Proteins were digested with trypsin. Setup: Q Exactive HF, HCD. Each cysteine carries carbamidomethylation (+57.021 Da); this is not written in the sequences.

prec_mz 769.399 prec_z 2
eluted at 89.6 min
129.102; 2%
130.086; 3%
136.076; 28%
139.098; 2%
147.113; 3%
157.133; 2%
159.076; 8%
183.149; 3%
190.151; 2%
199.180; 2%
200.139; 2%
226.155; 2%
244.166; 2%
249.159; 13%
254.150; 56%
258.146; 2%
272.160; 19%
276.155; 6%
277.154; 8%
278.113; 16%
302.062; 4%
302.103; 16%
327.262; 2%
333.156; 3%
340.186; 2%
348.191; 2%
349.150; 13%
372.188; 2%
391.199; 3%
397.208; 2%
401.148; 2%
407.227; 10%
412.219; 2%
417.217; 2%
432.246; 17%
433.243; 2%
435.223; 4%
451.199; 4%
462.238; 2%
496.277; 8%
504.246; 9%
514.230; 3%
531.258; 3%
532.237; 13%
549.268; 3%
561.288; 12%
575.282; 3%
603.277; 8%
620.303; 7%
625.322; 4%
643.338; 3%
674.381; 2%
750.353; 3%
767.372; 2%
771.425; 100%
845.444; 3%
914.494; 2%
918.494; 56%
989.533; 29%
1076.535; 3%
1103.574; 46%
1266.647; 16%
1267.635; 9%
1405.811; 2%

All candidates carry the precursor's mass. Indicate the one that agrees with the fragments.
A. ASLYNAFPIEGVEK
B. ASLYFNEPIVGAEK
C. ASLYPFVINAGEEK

Option A.

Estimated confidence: confident
Fragment ions: 771.425 is y7, 254.150 is b3-H2O, 918.494 is y8, 1103.574 is y10, 989.533 is y9, 136.076 is imm Y, 272.160 is b3, 432.246 is y4, 278.113 is internal YN, 1266.647 is y11, 349.150 is internal YNA, 532.237 is b5-NH3, 249.159 is internal LY-CO, 561.288 is y5, 407.227 is a4, 603.277 is b6-NH3, 277.154 is internal LY, 159.076 is b2, 496.277 is internal PIEGV, 620.303 is b6, 276.155 is y2, 435.223 is b4, 625.322 is internal PIEGVE, 531.258 is b5-H2O, 391.199 is internal LYN, 147.113 is y1, 333.156 is internal NAF, 750.353 is b7-NH3, 130.086 is y1-NH3, 549.268 is b5, 340.186 is internal PIE, 397.208 is internal PIEG, 244.166 is a3, 417.217 is b4-H2O, 767.372 is b7, 462.238 is internal LYNA, 129.102 is y1-H2O, 258.146 is y2-H2O